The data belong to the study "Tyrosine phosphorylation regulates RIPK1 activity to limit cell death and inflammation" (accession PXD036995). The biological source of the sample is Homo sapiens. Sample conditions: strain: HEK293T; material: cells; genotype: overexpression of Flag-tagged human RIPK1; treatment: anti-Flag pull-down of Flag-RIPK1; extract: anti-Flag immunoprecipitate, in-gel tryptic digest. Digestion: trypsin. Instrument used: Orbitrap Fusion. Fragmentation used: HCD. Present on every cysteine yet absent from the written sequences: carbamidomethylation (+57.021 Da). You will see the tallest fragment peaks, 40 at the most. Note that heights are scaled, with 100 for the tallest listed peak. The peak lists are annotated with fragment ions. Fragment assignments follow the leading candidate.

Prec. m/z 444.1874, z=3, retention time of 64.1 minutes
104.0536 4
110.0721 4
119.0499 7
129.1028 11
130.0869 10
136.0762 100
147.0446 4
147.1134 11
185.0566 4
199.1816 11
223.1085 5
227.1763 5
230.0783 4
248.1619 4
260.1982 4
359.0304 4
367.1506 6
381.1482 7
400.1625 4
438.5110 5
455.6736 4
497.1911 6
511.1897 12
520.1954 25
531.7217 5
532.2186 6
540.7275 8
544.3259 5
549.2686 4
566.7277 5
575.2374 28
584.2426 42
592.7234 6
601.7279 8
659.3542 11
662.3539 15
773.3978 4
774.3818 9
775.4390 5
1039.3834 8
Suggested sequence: no reliable match